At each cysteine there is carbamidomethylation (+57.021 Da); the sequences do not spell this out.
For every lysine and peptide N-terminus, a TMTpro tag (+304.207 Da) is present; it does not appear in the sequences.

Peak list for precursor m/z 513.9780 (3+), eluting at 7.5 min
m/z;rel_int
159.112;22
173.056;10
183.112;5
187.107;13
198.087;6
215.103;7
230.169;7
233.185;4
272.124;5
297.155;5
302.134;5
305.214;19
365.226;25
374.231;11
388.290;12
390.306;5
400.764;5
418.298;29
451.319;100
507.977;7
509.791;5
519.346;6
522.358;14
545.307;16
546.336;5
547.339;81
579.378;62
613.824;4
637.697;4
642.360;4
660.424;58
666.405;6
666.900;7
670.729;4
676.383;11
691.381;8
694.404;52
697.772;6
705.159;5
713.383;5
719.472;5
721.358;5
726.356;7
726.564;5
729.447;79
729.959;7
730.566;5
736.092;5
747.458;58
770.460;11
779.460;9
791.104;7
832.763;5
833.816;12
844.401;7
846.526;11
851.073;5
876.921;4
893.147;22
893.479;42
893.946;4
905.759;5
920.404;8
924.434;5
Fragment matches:
y1 +K: 451.319
y2 +A: 522.358
y3 +G: 579.378
y4 +D: 694.404
b1 +L: 418.298
b2 +E: 547.339
b3 +L: 660.424
b4 +S: 747.458
b5 +V: 846.526
b4-H2O: 729.447
a1: 390.306
a2: 519.346
precursor-H2O^3: 507.977
precursor^2: 770.460
int SV-CO: 159.112
int DG: 173.056
int SV: 187.107
int VD: 215.103
int VDG: 272.124
int SVD: 302.134
intact tag: 305.214
Top candidate: LELSVDGAK 0.99
Modified residues: only the fixed ones; Calculated mass: 1538.9165 Da; Mass error: -2.8 ppm; Intensity explained: 65%; Bonds covered: 8 of 8; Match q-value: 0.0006

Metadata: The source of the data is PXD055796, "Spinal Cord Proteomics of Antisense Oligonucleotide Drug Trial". This one is from Homo sapiens. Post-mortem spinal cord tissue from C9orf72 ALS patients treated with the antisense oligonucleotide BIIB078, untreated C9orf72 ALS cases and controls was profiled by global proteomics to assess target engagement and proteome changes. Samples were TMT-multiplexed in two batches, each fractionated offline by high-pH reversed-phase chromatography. Experimental condition: run type: fraction series; material: spinal cord tissue; extract: high-pH reversed-phase peptide fraction; fraction: 87. Protease for the digest: trypsin. Spectra from Orbitrap Astral, fragmentation method HCD.